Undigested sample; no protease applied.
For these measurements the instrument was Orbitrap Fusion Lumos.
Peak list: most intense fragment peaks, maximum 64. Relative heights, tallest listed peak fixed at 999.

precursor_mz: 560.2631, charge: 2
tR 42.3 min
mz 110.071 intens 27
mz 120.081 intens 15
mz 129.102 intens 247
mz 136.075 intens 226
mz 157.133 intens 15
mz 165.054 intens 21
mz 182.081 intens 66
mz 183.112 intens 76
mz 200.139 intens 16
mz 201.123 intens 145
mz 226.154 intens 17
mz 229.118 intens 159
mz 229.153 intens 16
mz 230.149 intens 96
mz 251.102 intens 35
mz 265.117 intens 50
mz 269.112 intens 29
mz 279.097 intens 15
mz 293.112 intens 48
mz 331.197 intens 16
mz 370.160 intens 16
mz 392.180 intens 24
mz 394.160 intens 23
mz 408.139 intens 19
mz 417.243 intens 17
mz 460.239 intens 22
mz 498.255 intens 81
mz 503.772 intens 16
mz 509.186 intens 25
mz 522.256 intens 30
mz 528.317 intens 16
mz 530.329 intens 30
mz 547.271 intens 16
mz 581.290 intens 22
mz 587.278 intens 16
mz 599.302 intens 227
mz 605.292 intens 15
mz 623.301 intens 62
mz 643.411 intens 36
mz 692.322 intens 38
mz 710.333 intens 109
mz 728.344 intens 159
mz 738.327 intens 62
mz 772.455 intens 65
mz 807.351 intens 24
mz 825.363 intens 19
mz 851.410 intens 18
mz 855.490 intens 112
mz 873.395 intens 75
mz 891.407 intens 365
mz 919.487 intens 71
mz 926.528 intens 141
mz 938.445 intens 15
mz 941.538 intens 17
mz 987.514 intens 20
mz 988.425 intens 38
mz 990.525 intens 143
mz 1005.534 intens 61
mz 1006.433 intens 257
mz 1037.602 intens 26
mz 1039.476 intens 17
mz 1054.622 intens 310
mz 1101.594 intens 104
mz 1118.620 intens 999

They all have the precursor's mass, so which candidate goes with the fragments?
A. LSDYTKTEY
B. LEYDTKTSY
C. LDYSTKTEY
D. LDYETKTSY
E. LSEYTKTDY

(D)
Totals of matched b and y ions: 4 for A, 8 for B, 7 for C, 12 for D and 4 for E.

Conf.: 99%
Fragment assignments: y1 = 182.081 | y2 = 269.112 | y3 = 370.160 | y4 = 498.255 | y5 = 599.302 | y6 = 728.344 | y7 = 891.407 | y8 = 1006.433 | b2 = 229.118 | b3 = 392.180 | b7 = 851.410 | b8 = 938.445 | y2-H2O = 251.102 | y5-H2O = 581.290 | y6-H2O = 710.333 | y7-H2O = 873.395 | y8-H2O = 988.425 | a2 = 201.123 | internal TKT = 331.197 | internal YET = 394.160 | internal DYE = 408.139 | internal ETKT = 460.239 | internal DYET = 509.186 | internal YETK = 522.256 | Y immonium = 136.075